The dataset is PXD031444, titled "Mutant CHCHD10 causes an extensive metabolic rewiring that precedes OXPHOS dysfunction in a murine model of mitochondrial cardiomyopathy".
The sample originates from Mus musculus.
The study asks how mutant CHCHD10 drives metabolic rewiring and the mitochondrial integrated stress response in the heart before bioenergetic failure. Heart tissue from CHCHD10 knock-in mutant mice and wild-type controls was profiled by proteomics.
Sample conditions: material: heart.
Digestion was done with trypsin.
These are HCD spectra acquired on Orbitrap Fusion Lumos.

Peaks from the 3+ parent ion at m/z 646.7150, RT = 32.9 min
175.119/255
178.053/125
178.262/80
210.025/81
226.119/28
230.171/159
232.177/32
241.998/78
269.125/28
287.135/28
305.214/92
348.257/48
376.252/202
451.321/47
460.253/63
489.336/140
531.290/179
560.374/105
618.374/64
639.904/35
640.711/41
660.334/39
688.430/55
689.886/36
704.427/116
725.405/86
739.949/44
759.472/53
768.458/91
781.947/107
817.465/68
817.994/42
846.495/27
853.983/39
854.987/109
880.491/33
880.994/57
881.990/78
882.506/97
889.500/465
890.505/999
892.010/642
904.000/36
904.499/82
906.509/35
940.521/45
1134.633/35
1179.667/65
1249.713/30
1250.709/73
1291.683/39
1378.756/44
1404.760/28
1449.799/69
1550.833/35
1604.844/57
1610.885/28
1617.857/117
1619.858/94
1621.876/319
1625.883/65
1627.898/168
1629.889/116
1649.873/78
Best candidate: (+304.21)-AIAQASK(+304.21)EAGVER
Certainty: very high
Mods: a TMTpro tag on the N-terminus and a TMTpro tag on K7 | Monoisotopic mass: 1937.1191 Da | Bonds covered: 12 of 12 | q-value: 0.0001 | Protein's organism: Mus musculus
Peak labels:
  175.119 y1
  287.135 y2-NH3
  305.214 intact tag
  348.257 a1
  376.252 b1
  460.253 y4
  489.336 b2
  531.290 y5
  560.374 b3
  639.904 b7++
  640.711 parent-H2O+++
  660.334 y6
  688.430 b4
  689.886 y10++
  704.427 b8++
  725.405 y11++
  739.949 b9++
  759.472 b5
  768.458 b10++
  781.947 y12++
  817.994 b11++
  846.495 b6
  882.506 b12++
  1179.667 y8
  1250.709 y9
  1378.756 y10
  1449.799 y11